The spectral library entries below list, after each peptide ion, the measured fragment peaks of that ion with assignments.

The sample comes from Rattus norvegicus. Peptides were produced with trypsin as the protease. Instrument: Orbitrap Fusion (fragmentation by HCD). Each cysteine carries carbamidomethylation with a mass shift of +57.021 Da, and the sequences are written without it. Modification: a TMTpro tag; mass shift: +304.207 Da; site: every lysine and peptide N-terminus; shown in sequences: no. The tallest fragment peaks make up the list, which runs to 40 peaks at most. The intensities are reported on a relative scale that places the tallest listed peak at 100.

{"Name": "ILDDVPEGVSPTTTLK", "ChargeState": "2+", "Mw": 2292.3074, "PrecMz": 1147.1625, "x": [138.055, 173.149, 173.501, 175.119, 185.092, 227.102, 230.170, 232.177, 233.180, 240.134, 284.124, 305.214, 323.225, 355.197, 376.288, 383.192, 388.288, 390.303, 404.283, 418.298, 451.320, 470.224, 531.382, 548.372, 564.404, 646.409, 660.392, 665.452, 761.436, 766.500, 832.510, 860.504, 964.599, 1051.632, 1084.039, 1086.599, 1143.622, 1207.719, 1242.690, 1433.817], "abundance": [5, 3, 19, 5, 4, 5, 21, 5, 9, 4, 4, 32, 4, 4, 4, 6, 5, 24, 13, 50, 54, 6, 14, 5, 15, 22, 3, 9, 100, 10, 14, 39, 26, 15, 5, 4, 6, 5, 5, 20], "assignment": ["", "", "", "", "int SP", "int PE", "", "", "", "", "int PEG", "cleaved tag", "", "", "", "int VPEG", "", "a1", "", "b1", "y1", "int PEGVS", "b2", "", "y2", "b3", "", "y3", "b4", "y4", "a5", "b5", "y6", "y7", "", "b7", "b8", "y9", "b9", "y11"]}
Estimated confidence: 0.99